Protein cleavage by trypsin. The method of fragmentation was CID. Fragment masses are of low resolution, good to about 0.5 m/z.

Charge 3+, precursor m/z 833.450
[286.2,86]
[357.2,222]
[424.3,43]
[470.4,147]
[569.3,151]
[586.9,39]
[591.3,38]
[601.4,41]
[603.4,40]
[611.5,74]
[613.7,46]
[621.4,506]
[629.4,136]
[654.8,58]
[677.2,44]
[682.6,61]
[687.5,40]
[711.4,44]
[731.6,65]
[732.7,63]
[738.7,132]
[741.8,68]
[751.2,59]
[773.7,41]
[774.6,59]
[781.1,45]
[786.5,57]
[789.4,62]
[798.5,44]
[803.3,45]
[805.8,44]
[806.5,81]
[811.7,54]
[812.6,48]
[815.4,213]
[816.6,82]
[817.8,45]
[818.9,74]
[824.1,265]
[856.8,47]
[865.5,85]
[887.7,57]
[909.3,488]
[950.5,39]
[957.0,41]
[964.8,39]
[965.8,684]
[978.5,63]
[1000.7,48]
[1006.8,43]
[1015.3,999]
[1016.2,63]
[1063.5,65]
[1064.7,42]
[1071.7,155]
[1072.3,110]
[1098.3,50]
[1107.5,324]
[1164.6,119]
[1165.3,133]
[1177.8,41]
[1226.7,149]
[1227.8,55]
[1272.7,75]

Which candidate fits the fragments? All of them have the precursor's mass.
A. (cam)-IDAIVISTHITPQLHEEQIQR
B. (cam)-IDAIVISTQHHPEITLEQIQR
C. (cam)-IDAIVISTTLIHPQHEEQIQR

Choose B, (cam)-IDAIVISTQHHPEITLEQIQR. Count the b and y ions that match: 17 for A, 24 for B and 15 for C.

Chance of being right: 0.85
Explained peaks:
786.5	y6
887.7	y7
1000.7	y8
1226.7	y10
751.2	y12++
815.4	y13++
865.5	y14++
909.3	y15++
965.8	y16++
1015.3	y17++
1071.7	y18++
1107.5	y19++
738.7	y19+++
1164.6	y20++
286.2	b2
357.2	b3
470.4	b4
569.3	b5
1272.7	b11
1227.8	y10 13C